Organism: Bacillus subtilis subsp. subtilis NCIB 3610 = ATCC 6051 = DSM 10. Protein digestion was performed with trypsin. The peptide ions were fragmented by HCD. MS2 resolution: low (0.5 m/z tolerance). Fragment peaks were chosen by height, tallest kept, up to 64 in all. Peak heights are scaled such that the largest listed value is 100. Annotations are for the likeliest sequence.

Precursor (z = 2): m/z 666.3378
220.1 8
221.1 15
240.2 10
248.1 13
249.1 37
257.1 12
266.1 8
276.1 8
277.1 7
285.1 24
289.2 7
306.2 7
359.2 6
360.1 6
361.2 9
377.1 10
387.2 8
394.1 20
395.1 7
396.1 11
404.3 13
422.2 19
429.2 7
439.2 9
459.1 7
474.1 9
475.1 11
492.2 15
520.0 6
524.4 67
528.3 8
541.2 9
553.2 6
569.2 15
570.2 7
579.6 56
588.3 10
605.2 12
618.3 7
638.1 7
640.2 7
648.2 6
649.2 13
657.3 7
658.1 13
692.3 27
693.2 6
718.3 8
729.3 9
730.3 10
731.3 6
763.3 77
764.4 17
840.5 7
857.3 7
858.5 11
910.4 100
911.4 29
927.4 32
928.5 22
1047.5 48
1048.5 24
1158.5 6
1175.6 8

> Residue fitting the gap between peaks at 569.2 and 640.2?
The step is 71.0; alanine (A) has residue mass 71.0 and matches it.

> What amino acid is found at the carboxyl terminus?
Arginine (R).

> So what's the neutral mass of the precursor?
Multiplying (m/z − 1.00728) by 2 gives a neutral mass of 1330.661 Da.

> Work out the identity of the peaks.
306.2 y2 +MR
492.2 y3 +W
605.2 y4 +L
692.3 y5 +S
763.3 y6 +A
910.4 y7 +F
1047.5 y8 +H
524.4 y8++
1175.6 y9 +Q
285.1 b3 +GVQ
422.2 b4 +H
569.2 b5 +F
640.2 b6 +A
840.5 b8 +SL
289.2 y2-NH3
474.1 y3-H2O
1158.5 y9-NH3
404.3 b4-H2O
257.1 a3
394.1 a4
541.2 a5
588.3 y9++ or y4-NH3
657.3 p-H2O++
570.2 b5 isotope
693.2 y5 isotope
764.4 y6 isotope
911.4 y7 isotope
1048.5 y8 isotope

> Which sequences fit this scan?
GVQHFASLWMR 0.99